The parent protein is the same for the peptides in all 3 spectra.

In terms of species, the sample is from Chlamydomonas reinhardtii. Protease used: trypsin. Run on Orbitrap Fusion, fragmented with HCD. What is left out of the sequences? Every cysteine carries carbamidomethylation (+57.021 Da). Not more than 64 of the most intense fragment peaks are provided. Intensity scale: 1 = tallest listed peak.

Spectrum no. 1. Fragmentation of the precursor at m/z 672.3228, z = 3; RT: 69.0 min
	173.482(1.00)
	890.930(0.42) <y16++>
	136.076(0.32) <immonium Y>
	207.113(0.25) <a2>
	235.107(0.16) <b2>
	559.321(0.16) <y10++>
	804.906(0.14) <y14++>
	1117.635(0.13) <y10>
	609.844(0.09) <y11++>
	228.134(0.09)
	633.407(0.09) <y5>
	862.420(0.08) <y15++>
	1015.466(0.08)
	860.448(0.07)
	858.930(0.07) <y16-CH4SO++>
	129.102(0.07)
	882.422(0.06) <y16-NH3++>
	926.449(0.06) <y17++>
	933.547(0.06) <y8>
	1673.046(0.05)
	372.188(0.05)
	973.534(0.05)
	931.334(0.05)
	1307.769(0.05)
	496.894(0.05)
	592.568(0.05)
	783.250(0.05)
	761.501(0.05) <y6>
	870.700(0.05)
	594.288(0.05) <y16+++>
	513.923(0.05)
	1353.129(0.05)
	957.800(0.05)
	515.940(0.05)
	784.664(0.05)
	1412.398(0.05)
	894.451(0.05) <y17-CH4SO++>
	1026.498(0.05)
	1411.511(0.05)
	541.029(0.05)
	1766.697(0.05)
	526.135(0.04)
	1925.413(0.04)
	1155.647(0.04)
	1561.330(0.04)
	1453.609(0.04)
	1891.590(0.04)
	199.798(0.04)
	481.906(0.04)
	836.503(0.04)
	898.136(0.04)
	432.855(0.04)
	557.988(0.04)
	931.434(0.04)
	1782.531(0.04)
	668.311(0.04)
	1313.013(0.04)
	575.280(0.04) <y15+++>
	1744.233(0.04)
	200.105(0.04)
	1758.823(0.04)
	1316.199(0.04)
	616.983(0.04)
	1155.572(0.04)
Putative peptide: YAGDNM[+15.9949]ETPSGDKFVVLR
Chance of being right: 99%

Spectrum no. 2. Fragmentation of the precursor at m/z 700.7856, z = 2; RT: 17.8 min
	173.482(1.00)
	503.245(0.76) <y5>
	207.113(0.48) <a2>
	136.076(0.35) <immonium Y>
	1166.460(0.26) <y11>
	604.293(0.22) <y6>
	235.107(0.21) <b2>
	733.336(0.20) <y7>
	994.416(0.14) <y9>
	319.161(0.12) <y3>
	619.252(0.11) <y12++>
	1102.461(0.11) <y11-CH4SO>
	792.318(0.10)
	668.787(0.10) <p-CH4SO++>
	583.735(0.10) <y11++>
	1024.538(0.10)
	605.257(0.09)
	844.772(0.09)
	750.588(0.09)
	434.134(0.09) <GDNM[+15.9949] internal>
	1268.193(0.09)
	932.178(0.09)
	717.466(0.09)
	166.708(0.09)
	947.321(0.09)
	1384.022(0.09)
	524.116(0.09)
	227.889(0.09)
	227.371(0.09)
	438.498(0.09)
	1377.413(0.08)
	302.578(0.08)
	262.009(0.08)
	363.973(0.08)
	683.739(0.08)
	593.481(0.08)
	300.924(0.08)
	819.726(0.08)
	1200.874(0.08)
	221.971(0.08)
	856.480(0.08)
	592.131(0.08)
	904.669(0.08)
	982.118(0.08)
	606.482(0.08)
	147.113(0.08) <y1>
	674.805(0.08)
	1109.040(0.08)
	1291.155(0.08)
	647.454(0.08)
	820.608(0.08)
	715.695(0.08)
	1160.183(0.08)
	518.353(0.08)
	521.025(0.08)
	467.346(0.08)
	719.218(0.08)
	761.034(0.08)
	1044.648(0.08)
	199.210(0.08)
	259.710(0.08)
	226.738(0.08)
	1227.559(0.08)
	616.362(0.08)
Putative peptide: YAGDNM[+15.9949]ETPSGDK
Chance of being right: 99%

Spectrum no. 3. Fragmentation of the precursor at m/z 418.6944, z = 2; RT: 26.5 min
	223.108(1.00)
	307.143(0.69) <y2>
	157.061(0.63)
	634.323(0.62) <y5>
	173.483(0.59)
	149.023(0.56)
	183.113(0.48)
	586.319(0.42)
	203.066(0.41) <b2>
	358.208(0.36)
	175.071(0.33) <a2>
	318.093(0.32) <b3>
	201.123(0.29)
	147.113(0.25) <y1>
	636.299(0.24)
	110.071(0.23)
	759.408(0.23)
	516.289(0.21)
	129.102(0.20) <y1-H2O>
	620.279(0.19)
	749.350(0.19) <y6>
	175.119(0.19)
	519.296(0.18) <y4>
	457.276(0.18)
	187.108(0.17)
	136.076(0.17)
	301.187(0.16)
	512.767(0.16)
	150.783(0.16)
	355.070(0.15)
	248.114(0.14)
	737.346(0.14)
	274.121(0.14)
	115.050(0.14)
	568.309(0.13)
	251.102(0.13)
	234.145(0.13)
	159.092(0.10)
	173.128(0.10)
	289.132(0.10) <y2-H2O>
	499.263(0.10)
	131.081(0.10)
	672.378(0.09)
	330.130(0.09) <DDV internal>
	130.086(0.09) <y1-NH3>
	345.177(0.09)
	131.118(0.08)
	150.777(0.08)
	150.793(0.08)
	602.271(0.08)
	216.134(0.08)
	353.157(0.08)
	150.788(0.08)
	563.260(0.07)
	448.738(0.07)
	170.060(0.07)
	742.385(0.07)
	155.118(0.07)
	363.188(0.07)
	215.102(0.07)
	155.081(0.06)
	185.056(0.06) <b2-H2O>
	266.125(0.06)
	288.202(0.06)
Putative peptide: SDDVLCK
Chance of being right: 98%
Another precursor seems to contribute: SYEVGPGK [z=2] - b2 251.10, y3 301.19, y4 358.21, y5 457.28, y6 586.32

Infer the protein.
20 kDa chaperonin, chloroplastic (CHLRE_12g505850v5, A8IJY7).

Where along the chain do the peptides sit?
YAGDNMETPSGDK (213-225), YAGDNMETPSGDKFVVLR (213-230), SDDVLCK (231-237).

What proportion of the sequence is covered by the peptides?
The peptides include 25 of the 238 residues of the protein (11%).